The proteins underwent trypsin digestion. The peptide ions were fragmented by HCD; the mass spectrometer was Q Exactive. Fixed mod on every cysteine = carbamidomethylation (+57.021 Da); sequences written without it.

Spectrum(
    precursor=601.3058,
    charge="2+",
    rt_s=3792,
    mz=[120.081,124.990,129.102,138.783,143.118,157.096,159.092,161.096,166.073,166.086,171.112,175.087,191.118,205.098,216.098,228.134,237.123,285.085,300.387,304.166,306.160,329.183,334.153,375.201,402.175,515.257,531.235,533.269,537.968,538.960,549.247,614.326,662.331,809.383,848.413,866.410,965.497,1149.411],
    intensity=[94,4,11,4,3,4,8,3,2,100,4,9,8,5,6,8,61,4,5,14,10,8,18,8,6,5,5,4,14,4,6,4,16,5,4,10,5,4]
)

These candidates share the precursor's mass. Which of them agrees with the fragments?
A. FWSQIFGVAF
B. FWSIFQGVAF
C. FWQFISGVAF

A, which is FWSQIFGVAF.

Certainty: 99%
Matched peaks: 166.086 y1, 120.081 imm. F, 237.123 y2, 334.153 b2, 662.331 b5, 304.166 int FGV, 129.102 int GV-CO, 306.160 a2, 866.410 b7, 375.201 y4-H2O, 159.092 imm. W, 329.183 int SQI, 228.134 int GVA, 216.098 int SQ, 402.175 int WSQ, 549.247 b4, 515.257 int WSQI, 965.497 b8, 205.098 int FG, 531.235 b4-H2O, 809.383 b6, 848.413 b7-H2O, 157.096 int GV, 171.112 int VA, 143.118 int VA-CO